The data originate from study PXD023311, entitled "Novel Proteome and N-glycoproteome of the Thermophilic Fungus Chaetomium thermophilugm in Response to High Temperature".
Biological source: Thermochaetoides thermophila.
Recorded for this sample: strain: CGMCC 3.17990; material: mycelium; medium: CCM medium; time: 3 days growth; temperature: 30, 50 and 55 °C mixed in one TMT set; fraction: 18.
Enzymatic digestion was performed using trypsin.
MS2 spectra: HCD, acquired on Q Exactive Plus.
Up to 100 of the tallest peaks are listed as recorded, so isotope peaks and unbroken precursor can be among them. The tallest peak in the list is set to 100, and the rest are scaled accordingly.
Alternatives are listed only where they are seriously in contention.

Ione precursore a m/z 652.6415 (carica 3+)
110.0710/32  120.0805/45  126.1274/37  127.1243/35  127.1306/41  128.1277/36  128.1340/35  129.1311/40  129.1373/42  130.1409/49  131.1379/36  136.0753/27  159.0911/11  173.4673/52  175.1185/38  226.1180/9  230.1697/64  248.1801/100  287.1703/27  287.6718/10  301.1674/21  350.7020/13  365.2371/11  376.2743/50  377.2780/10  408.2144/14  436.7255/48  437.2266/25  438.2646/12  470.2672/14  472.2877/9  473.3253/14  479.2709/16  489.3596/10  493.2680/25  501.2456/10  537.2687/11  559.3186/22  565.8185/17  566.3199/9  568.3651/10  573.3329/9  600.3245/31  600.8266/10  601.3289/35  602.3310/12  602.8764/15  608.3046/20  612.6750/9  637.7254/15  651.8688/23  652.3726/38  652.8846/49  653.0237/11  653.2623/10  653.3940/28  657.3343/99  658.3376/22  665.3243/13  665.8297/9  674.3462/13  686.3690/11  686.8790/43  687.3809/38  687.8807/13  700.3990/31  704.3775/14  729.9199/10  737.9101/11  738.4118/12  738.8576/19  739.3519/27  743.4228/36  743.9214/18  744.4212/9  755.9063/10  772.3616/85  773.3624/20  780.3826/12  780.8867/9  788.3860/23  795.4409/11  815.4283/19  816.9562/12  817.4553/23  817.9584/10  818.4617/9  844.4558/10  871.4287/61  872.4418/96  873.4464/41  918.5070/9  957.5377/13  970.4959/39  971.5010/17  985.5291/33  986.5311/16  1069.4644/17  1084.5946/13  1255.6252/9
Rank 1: [+229.1629]-FC[+57.0215]AMTGDGVNDSPSLR
Posterior probability: 90%
Theoretical neutral mass: 1954.9080 Da
Cleavages seen: 9 of 15
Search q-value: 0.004
Source protein: P-type Na(+) transporter (CTHT_0049790, G0SBC9)
Location: 743-758
Species: Chaetomium thermophilum
Residues the ladder does not order: F1-C2, T5-G8, P13-L15
Peaks accounted for:
120.0805: immonium F
126.1274: reporter
127.1243: reporter
127.1306: reporter
128.1277: reporter
128.1340: reporter
129.1311: reporter
129.1373: reporter
130.1409: reporter
131.1379: reporter
175.1185: y1
230.1697: tag ion
472.2877: y4
537.2687: b2
559.3186: y5
608.3046: b3
674.3462: y6
739.3519: b4
788.3860: y7
1069.4644: b8